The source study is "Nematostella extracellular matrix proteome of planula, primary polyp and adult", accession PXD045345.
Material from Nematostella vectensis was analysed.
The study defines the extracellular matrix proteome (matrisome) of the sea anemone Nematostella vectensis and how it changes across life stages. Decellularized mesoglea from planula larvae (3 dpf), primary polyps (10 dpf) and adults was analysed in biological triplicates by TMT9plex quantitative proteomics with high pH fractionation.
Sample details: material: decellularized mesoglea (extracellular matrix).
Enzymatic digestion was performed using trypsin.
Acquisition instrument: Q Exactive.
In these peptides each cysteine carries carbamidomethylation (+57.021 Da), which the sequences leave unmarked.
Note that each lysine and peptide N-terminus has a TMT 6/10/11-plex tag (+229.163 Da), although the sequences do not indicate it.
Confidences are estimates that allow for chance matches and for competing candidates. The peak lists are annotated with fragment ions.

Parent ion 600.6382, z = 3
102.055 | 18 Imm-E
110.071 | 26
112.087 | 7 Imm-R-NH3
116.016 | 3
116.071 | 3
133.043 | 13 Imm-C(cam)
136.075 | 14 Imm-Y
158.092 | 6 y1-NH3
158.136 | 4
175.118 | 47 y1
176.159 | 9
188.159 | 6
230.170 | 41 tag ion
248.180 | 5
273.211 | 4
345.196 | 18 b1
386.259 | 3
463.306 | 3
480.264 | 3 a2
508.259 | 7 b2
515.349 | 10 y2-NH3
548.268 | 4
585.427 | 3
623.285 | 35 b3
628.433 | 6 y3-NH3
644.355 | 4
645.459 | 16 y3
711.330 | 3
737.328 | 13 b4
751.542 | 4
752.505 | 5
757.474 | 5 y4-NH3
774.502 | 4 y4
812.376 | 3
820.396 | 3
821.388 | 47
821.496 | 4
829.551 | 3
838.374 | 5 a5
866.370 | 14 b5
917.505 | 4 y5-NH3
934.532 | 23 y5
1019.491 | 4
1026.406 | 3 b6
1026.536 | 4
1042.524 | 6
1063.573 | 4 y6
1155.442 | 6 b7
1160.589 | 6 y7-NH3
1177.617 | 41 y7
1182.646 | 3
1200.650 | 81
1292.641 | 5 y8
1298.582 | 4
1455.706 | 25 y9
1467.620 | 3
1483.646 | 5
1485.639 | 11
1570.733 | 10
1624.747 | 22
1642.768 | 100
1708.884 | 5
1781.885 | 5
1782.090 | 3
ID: N(deam)YDNECELKR
Posterior probability: 99%
Modifications: deamidation on N1
Formula: C70[13C]8H124N18[15N]2O26S
Monoisotopic mass: 1798.8925 Da
Precursor mass error: +0.1 ppm
Share of listed intensity explained: 49%
Stretches of unproven order: L8-K9